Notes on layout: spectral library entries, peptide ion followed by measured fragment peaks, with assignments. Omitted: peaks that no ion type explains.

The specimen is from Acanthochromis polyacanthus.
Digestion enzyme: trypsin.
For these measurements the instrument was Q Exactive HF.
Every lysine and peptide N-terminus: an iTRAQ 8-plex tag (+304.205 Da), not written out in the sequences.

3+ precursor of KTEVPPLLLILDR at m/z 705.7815
102.055   55 "immonium E"
112.087   48 "immonium R-NH3"
158.093   58 "y1-NH3"
175.119   999 "y1"
290.145   34 "y2"
305.212   279 "whole tag"
308.197   56 "int(PPL)"
369.261   34 "b1^2"
403.231   95 "y3"
421.282   105 "int(PPLL)"
437.316   45 "int(PLLL)"
484.303   313 "b3^2"
516.315   145 "y4"
525.340   145 "y9^2"
533.839   136 "b4^2"
629.399   168 "y5"
737.503   37 "b1"
742.490   193 "y6"
743.978   42 "b8^2"
855.578   93 "y7"
952.616   354 "y8"
967.611   191 "b3"
1038.673   43 "a4"
1049.673   861 "y9"
1066.662   160 "b4"
1148.730   124 "y10"
1378.820   110 "y12"
Est. probability: 0.99

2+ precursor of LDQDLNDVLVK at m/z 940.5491
305.210   422 "whole tag"
359.118   22 "int(DQD)"
390.300   74 "a1"
418.294   641 "b1"
451.316   999 "y1"
533.322   711 "b2"
550.383   235 "y2"
661.378   115 "b3"
663.472   158 "y3"
762.539   127 "y4"
776.408   334 "b4"
877.562   24 "y5"
889.489   122 "b5"
991.605   33 "y6"
1003.533   85 "b6"
1104.680   32 "y7"
1118.561   405 "b7"
1217.630   241 "b8"
1312.697   27 "b9-H2O"
1330.711   216 "b9"
1429.774   127 "b10"
1462.805   24 "y10"
1463.802   31 "y10 isotope"
Est. probability: 0.99

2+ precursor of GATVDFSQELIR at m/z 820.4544
101.071   86 "immonium Q"
102.055   68 "immonium E"
112.087   108 "immonium R-NH3"
158.092   104 "y1-NH3"
175.119   879 "y1"
271.177   76 "y2-NH3"
288.203   87 "y2"
305.211   340 "whole tag"
362.231   461 "b1"
401.287   170 "y3"
405.273   149 "a2"
433.268   300 "b2"
516.309   66 "b3-H2O"
534.317   158 "b3"
633.388   100 "b4"
745.420   77 "y6"
748.414   311 "b5"
892.489   535 "y7"
895.485   76 "b6"
1007.515   151 "y8"
1089.562   53 "y9-NH3"
1106.586   116 "y9"
1207.630   193 "y10"
1239.615   74 "b9"
1278.669   107 "y11"
1335.684   999 "b10-NH3"
1352.689   51 "b10"
Est. probability: 0.99